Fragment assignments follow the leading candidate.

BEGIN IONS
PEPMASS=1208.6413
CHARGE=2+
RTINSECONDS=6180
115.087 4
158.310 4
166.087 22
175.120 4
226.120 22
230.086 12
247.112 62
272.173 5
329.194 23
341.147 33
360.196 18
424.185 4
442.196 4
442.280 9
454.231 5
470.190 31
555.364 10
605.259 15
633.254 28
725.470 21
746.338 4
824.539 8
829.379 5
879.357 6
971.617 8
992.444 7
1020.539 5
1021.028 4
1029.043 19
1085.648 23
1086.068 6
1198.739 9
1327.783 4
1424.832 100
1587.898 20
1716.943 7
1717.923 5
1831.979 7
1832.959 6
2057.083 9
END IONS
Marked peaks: 175.120 -> y1; 272.173 -> y2; 329.194 -> y3; 442.280 -> y4; 555.364 -> y5; 725.470 -> y7; 824.539 -> y8; 971.617 -> y9; 1085.648 -> y10; 1198.739 -> y11; 1327.783 -> y12; 1424.832 -> y13; 1587.898 -> y14; 1716.943 -> y15; 1831.979 -> y16; 2057.083 -> y18; 1029.043 -> y18(2+); 247.112 -> b2; 360.196 -> b3; 829.379 -> b7; 992.444 -> b8; 1020.539 -> y18-NH3(2+); 226.120 -> int PQ; 341.147 -> int PQD; 454.231 -> int IPQD; 470.190 -> int PQDE; 633.254 -> int PQDEY
Assignment: VM[Oxidation]IPQDEYPEINFVGLLIGPR [0.99]
Molecular formula: C111H174N26O32S | Theoretical neutral mass: 2415.2508 Da | Mass error: +7.1 ppm | Backbone bonds with an ion: 17 of 20 | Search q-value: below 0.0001 | Protein match: Splicing factor 1 (SF1, Q15637) | Location: 140-160 | Taxon: Homo sapiens | Order not fixed by the main ion series: V1-M2, P4-Q5, G15-L16

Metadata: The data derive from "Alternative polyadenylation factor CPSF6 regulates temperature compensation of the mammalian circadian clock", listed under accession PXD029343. Biological source: Homo sapiens. Recorded for this sample: strain: U-2 OS; material: cells. The proteins had been digested by trypsin. The mass spectrometer used was Q Exactive HF, with HCD as the fragmentation method.